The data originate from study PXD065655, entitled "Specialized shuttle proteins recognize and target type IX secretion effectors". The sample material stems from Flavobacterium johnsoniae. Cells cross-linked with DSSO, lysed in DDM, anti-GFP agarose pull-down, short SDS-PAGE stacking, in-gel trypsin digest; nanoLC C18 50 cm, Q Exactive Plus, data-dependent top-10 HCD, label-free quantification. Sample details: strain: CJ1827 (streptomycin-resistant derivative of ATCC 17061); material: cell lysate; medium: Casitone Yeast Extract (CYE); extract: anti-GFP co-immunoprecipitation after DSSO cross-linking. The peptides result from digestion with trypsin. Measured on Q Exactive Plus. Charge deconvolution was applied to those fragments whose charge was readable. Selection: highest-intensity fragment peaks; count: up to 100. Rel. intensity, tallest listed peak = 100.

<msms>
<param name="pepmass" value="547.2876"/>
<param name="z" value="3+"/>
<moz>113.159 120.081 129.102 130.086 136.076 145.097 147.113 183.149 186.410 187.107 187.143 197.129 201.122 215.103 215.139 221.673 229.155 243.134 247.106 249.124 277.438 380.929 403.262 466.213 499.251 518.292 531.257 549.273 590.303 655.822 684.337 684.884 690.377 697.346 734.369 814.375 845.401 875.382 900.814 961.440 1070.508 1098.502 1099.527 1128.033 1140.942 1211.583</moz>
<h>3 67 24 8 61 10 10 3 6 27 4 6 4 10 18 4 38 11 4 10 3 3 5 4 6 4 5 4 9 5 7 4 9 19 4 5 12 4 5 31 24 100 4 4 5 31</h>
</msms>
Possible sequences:
  DVVSHEFFHIVTPL (99%)
Chemical formula: C78H114N18O21
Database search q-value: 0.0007
Peptide ends: one end was not made by the enzyme
Order not shown by the fragments: D1-V2, V3-F7, P13-L14
Explained peaks: 1098.502 b9 | 120.081 imm(F) | 229.155 y2 | 961.440 b8 | 1211.583 b10 | 187.107 a2 | 1070.508 a9 | 697.346 b12-H2O^2 | 215.103 b2 | 655.822 b11^2 | 814.375 b7 | 201.122 int VT